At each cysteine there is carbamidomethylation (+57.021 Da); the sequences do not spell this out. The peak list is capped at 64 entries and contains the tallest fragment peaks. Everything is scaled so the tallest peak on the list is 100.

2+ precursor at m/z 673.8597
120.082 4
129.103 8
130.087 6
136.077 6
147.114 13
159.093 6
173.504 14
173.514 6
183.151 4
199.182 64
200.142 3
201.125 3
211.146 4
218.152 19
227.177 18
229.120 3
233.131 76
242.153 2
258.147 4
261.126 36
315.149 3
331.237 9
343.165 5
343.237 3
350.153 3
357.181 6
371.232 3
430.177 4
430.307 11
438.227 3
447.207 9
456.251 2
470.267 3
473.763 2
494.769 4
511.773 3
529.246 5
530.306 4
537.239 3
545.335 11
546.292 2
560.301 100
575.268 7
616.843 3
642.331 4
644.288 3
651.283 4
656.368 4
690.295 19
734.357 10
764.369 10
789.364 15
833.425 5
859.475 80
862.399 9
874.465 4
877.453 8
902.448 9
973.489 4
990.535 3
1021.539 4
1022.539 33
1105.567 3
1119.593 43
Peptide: GALDLILNSGMDK (90%)
Mass error: +10.2 ppm
Protein match: Coatomer subunit zeta (RET3, P53600)
Residues: 105-117
Species: Saccharomyces cerevisiae
Order taken from the database: G1-L3, S9-D12
Peaks accounted for:
120.082 4 unknown
129.103 8 y1-H2O
130.087 6 y1-NH3
136.077 6 unknown
147.114 13 y1
159.093 6 unknown
173.504 14 unknown
173.514 6 unknown
183.151 4 unknown
199.182 64 unknown
200.142 3 unknown
201.125 3 unknown
211.146 4 unknown
218.152 19 unknown
227.177 18 unknown
229.120 3 unknown
233.131 76 unknown
242.153 2 b3
258.147 4 unknown
261.126 36 unknown
315.149 3 unknown
331.237 9 unknown
343.165 5 unknown
343.237 3 unknown
350.153 3 unknown
357.181 6 b4
371.232 3 unknown
430.177 4 unknown
430.307 11 unknown
438.227 3 unknown
447.207 9 unknown
456.251 2 unknown
470.267 3 b5
473.763 2 unknown
494.769 4 unknown
511.773 3 unknown
529.246 5 unknown
530.306 4 unknown
537.239 3 y5
545.335 11 unknown
546.292 2 unknown
560.301 100 unknown
575.268 7 unknown
616.843 3 unknown
642.331 4 unknown
644.288 3 unknown
651.283 4 y6
656.368 4 unknown
690.295 19 unknown
734.357 10 unknown
764.369 10 y7
789.364 15 unknown
833.425 5 unknown
859.475 80 unknown
862.399 9 unknown
874.465 4 unknown
877.453 8 y8
902.448 9 unknown
973.489 4 unknown
990.535 3 y9
1021.539 4 unknown
1022.539 33 unknown
1105.567 3 y10
1119.593 43 unknown

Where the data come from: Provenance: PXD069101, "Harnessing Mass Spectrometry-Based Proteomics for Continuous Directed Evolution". The biological source of the sample is Saccharomyces cerevisiae. Sample details: method: nano C18 LC, Orbitrap Fusion DDA, label-free. Digestion enzyme: trypsin. The fragments were produced by HCD.